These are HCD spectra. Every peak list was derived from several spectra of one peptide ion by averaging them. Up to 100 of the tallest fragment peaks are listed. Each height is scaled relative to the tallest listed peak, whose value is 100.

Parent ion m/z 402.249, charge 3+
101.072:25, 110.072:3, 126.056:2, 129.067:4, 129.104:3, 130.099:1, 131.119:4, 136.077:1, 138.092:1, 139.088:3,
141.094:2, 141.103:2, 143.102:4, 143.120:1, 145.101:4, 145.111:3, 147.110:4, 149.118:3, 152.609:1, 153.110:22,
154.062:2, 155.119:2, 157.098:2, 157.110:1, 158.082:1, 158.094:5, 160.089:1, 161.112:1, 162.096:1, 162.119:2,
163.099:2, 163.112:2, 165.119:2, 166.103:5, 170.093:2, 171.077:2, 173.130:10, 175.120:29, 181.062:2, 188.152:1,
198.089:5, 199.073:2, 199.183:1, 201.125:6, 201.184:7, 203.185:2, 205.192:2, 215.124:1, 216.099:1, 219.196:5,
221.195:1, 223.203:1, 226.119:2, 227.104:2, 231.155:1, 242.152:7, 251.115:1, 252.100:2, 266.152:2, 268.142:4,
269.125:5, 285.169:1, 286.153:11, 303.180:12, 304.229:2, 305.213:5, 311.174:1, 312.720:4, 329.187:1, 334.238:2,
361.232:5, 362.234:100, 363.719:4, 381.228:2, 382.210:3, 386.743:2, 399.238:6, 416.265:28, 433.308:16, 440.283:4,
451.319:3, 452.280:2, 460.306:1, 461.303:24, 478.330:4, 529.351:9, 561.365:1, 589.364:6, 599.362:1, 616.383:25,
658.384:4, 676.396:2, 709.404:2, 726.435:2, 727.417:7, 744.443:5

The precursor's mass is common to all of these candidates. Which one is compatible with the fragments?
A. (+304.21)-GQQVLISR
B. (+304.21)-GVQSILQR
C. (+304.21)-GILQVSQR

Answer: B ((+304.21)-GVQSILQR).

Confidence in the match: almost certain, 99%
Matched peaks: 101.072 = imm Q | 157.110 = y1-H2O | 158.094 = y1-NH3 | 173.130 = int SI-CO | 175.120 = y1 | 198.089 = int QS-H2O | 201.125 = int SI | 216.099 = int QS | 242.152 = int LQ | 285.169 = y2-H2O | 286.153 = y2-NH3 | 303.180 = y2 | 305.213 = whole tag | 311.174 = int QSI-H2O | 329.187 = int QSI | 334.238 = a1 | 362.234 = b1 | 363.719 = y6-H2O²⁺ | 399.238 = y3-NH3 | 416.265 = y3 | 433.308 = a2 | 461.303 = b2 | 529.351 = y4 | 561.365 = a3 | 589.364 = b3 | 599.362 = y5-NH3 | 616.383 = y5 | 658.384 = b4-H2O | 676.396 = b4 | 726.435 = y6-H2O | 727.417 = y6-NH3 | 744.443 = y6